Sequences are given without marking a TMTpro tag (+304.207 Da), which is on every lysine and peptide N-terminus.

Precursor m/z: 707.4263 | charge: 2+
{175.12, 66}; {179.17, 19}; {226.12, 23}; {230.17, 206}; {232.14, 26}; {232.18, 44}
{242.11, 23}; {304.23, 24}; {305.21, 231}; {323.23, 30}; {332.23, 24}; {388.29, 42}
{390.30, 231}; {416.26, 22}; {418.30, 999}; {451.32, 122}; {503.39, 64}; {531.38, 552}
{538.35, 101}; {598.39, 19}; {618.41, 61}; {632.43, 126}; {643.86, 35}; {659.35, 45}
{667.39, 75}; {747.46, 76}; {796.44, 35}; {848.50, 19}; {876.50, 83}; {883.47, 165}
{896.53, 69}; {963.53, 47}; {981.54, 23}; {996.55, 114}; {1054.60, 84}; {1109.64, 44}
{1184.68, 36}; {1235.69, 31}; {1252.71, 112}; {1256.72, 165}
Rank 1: LISEESK
Assignment confidence: fairly confident
Competing matches: none close
Modified residues: only the fixed ones
Formula: C50[13C]14H110N10[15N]4O20
Mass error: +0.6 ppm
Bonds covered: 6 of 6
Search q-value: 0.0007
Precursor neutral mass: 1412.838 Da
Stretches of unproven order: none
Fragment annotation:
  451.32 y1
  538.35 y2
  667.39 y3
  796.44 y4
  883.47 y5
  996.55 y6
  418.30 b1
  531.38 b2
  618.41 b3
  747.46 b4
  876.50 b5
  963.53 b6
  390.30 a1
  503.39 a2
  848.50 a5
  305.21 cleaved tag

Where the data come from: The specimen is from Mus musculus. Cleavage enzyme: trypsin. MS/MS acquired on Orbitrap Fusion Lumos.